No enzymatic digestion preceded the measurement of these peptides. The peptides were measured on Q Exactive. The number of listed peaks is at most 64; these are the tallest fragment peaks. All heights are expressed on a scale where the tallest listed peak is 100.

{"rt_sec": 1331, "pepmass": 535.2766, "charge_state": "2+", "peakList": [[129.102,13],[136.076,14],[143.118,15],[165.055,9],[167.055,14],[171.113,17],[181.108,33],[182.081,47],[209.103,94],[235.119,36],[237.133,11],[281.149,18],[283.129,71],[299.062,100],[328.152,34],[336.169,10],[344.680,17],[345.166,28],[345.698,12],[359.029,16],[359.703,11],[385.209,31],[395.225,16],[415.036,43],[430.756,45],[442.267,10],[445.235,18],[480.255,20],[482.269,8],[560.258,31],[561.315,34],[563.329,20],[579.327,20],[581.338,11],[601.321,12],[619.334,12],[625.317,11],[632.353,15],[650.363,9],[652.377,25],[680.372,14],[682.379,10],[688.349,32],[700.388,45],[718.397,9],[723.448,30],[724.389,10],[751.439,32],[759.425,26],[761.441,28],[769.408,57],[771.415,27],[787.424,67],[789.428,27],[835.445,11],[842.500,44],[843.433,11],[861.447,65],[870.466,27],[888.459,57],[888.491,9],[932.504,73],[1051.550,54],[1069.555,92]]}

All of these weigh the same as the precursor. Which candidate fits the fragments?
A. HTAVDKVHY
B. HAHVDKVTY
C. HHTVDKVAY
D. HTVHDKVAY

The answer is B. Matches (b and y ions) = 2 for A, 12 for B, 2 for C and 2 for D.

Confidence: 0.99
Ions assigned:
* 136.076 = imm Y
* 181.108 = a2
* 182.081 = y1
* 209.103 = b2
* 283.129 = y2
* 328.152 = b3-18
* 336.169 = b6-17(2+)
* 344.680 = b6(2+)
* 385.209 = b7-18(2+)
* 442.267 = internal VDKV
* 445.235 = b4
* 480.255 = internal HVDK
* 560.258 = b5
* 625.317 = y5
* 688.349 = b6
* 724.389 = y6
* 759.425 = a7
* 769.408 = b7-18
* 787.424 = b7
* 843.433 = y7-18
* 861.447 = y7
* 870.466 = b8-18
* 888.459 = b8